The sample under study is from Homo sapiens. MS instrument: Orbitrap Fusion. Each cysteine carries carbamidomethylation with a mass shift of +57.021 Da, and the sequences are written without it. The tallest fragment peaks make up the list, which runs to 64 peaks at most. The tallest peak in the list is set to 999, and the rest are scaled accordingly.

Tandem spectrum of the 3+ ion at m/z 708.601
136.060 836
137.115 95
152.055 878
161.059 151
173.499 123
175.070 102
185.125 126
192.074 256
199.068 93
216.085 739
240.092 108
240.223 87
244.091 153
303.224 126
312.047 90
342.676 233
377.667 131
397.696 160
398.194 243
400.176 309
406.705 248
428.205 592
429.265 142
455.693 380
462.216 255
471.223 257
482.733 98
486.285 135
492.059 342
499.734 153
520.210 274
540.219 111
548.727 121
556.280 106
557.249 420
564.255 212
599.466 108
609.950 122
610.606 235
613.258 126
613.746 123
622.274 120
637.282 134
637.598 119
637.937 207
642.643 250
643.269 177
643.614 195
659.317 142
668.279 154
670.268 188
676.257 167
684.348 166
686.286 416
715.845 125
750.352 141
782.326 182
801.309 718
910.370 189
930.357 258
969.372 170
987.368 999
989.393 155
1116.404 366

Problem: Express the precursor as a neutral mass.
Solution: Mass (neutral) 2122.781 Da, computed as (m/z − 1.00728) × 3.

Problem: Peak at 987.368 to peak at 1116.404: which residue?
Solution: The observed gap, 129.036, agrees with the residue mass of glutamate (E), 129.043.

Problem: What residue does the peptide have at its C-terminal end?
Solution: That is arginine (R).

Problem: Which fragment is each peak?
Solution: {"y1": 185.125, "y4": 428.205, "y5": 557.249, "y6": 686.286, "y7": 801.309, "y8": 930.357, "y9": 987.368, "y10": 1116.404, "b2": 303.224, "y5-NH3": 540.219, "y6-H2O": 668.279, "y9-H2O": 969.372, "y11-H2O^2+": 613.746, "b4-H3PO4": 429.265, "b5-H3PO4": 486.285, "b7-H3PO4": 782.326, "b8-H3PO4": 910.370, "b8-H3PO4^2+": 455.693, "b9-H3PO4^2+": 520.210, "b10-H3PO4^2+": 548.727, "b11-H3PO4^2+": 613.258, "EGG internal": 244.091}

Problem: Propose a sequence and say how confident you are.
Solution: R(+10.01)K(+8.01)GS(+79.97)GS(+79.97)EQEGEDEEGGER(+10.01)
Estimated confidence: 99%
Lower-ranked matches: -

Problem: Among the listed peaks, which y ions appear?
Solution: y1, y4, y5, y6, y7, y8, y9 and y10.